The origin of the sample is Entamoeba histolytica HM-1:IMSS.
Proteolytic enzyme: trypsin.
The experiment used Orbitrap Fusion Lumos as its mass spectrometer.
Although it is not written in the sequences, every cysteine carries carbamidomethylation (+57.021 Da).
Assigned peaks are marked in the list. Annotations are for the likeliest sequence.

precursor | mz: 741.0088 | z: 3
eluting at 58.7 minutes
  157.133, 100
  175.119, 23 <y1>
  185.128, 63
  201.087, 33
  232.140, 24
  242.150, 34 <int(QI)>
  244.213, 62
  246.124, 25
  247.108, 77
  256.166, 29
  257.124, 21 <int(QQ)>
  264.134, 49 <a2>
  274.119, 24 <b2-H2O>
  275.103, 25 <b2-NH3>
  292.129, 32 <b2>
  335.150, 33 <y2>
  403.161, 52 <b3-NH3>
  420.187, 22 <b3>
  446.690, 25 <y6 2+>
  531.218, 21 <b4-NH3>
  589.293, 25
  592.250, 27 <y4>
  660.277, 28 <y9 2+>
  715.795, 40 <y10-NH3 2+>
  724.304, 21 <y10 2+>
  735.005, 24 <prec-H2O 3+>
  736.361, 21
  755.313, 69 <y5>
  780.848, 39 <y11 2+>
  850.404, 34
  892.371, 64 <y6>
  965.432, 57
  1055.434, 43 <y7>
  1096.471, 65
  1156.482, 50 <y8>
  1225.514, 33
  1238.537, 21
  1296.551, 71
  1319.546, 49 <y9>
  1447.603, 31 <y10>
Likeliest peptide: QYQQIIQYTYHYQECR, 0.99
Modifications: only the fixed ones
Mass error: -0.6 ppm
Bonds covered: 12 of 15
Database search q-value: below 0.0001
Residues the ladder does not order: Q1-Y2, Q4-I5, Q13-E14
Probable co-eluting peptide: AIAEMDNFEVEGR (2+), giving 185.128 -> b2; 232.140 -> y2; 256.166 -> b3; 589.293 -> y5; 736.361 -> y6; 850.404 -> y7; 965.432 -> y8; 1096.471 -> y9; 1225.514 -> y10; 1296.551 -> y11